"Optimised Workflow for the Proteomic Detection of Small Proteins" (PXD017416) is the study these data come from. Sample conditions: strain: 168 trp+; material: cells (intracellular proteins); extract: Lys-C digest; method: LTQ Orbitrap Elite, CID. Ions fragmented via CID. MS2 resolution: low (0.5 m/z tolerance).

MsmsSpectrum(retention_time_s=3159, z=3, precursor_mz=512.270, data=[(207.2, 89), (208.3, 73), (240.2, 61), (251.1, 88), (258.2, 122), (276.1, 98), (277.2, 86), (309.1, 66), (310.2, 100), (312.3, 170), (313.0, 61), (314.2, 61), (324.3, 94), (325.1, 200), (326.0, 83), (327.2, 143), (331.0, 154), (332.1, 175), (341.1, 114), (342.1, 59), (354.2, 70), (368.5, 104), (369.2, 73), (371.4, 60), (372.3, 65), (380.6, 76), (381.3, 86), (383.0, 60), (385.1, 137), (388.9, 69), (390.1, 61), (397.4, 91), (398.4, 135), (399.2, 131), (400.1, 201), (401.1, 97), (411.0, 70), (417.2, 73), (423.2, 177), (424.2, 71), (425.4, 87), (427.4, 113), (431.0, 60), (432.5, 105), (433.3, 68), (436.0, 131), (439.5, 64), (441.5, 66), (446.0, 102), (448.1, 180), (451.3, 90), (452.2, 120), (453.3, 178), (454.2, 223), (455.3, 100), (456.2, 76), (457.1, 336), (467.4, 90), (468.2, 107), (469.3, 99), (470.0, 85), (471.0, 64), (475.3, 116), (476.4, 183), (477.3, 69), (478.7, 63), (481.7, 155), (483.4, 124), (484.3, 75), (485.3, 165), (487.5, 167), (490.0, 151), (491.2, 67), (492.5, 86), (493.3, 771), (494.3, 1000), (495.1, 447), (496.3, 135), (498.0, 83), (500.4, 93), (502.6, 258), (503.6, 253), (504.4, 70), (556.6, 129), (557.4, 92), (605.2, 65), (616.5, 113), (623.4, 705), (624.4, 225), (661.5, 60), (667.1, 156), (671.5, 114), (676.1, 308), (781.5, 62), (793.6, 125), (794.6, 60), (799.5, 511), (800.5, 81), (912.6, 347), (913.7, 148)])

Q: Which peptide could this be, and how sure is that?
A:
#1 ALEEIDAGLLSFEK (confident, 99%)

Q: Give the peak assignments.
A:
258.2	y2-H2O
276.1	y2
314.2	b3
397.4	y7 2+
400.1	b8 2+
423.2	y3
424.2	y3 iso1
457.1	b9 2+
493.3	y4-NH3
623.4	y5
624.4	y5 iso1
671.5	b6
676.1	y12 2+
793.6	y7
794.6	y7 iso1
799.5	b8
800.5	b8 iso1
912.6	b9
913.7	b9 iso1

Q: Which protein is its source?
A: DNA-directed RNA polymerase subunit omega (rpoZ, O35011), residues 50 to 63.

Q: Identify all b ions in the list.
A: b3, b6, b8 and b9.

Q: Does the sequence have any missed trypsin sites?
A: No missed sites.